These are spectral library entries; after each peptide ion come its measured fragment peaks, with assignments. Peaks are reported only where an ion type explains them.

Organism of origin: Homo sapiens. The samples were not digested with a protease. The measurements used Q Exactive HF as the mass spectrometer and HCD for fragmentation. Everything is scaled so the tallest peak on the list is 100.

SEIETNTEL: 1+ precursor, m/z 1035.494
86.098	56	immonium L/I
102.056	13	immonium E
189.089	12	a2
217.084	100	b2
243.136	75	y2-H2O
261.147	12	y2
299.137	21	internal-TNT-H2O
302.174	10	a3
317.148	38	internal-TNT
327.133	33	internal-ETN-H2O
330.169	71	b3
344.185	47	y3-H2O
345.143	26	internal-ETN
354.169	9	internal-EIE-H2O
362.195	18	y3
372.180	7	internal-EIE
431.218	16	a4
441.202	23	b4-H2O
446.192	32	internal-ETNT
458.228	28	y4-H2O
459.212	63	b4
476.239	5	y4
542.250	31	b5-H2O
559.277	31	y5-H2O
560.260	45	b5
577.287	6	y5
656.294	14	b6-H2O
657.279	7	b6-NH3
688.321	6	y6-H2O
689.305	7	y6-NH3
757.341	14	b7-H2O
758.326	10	b7-NH3
775.354	14	b7
886.386	5	b8-H2O
887.368	7	b8-NH3
How sure: confident

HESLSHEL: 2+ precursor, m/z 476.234
84.046	4	immonium E-H2O
86.098	16	immonium L/I
102.056	11	immonium E
110.073	100	immonium H
132.103	6	y1
197.105	2	internal-SH-CO
201.125	2	internal-SL
225.100	5	internal-SH
239.116	10	a2
243.136	26	y2-H2O
249.101	7	b2-H2O
261.147	1	y2
267.111	22	b2
337.159	12	b6-H2O(2+)
346.164	33	b6(2+)
354.144	6	b3
398.207	5	y3
401.680	2	b7-H2O(2+)
410.686	19	b7(2+)
425.218	2	internal-SLSH
449.218	2	b4-H2O
467.230	6	b4
485.241	4	y4
526.266	3	a5
536.251	11	b5-H2O
554.261	19	b5
663.325	3	a6
667.345	2	y6-H2O
673.311	2	b6-H2O
685.357	5	y6
691.320	2	b6
796.391	2	y7-H2O
814.398	3	y7
How sure: confident

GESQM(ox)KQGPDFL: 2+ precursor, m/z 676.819
101.072	13	immonium Q
102.056	13	immonium E
120.082	100	immonium F
127.088	5	internal-GP-CO
132.103	20	y1
155.083	7	internal-GP
159.078	35	a2
187.073	60	b2
198.089	5	internal-SQ-H2O
199.073	6	internal-ES-H2O
213.089	19	internal-PD
216.100	29	internal-SQ
217.084	5	internal-ES
256.095	9	b3-H2O
263.105	5	internal-DF
270.111	24	internal-GPD
274.106	8	b3
276.140	11	internal-M(ox)K
279.173	40	y2
360.159	5	internal-PDF
363.136	5	internal-SQM(ox)
384.155	7	b4-H2O
402.167	4	b4
417.181	10	internal-GPDF
491.260	11	y4
528.729	5	b10-H2O(2+)
529.227	6	b10-NH3(2+)
530.265	4	y5-H2O
531.191	4	b5-H2O
531.264	4	y9-H2O(2+)
537.735	9	b10(2+)
548.280	12	y5
549.202	5	b5
741.357	8	b7-CH4SO
787.345	6	b7-H2O
804.431	22	y7
805.354	10	b7
862.383	11	b8
887.470	7	y8-CH4SO
942.403	19	b9-NH3
951.469	20	y8
1010.455	5	b10-CH4SO
1074.468	11	b10
1166.558	5	y10
How sure: confident

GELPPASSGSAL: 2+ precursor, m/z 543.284
84.046	4	immonium E-H2O
86.098	100	immonium L/I
102.056	8	immonium E
132.103	33	y1
159.078	15	a2
187.073	45	b2
203.141	11	y2
256.132	2	internal-PAS
266.152	13	internal-PPA
272.163	3	a3
282.147	2	b3-H2O
300.158	11	b3
303.132	2	internal-ASSG
353.185	6	internal-PPAS
397.212	3	b4
440.217	2	internal-PPASS
537.307	3	a6
565.303	3	b6
689.354	7	y8
768.396	5	y9-H2O
786.405	27	y9
How sure: confident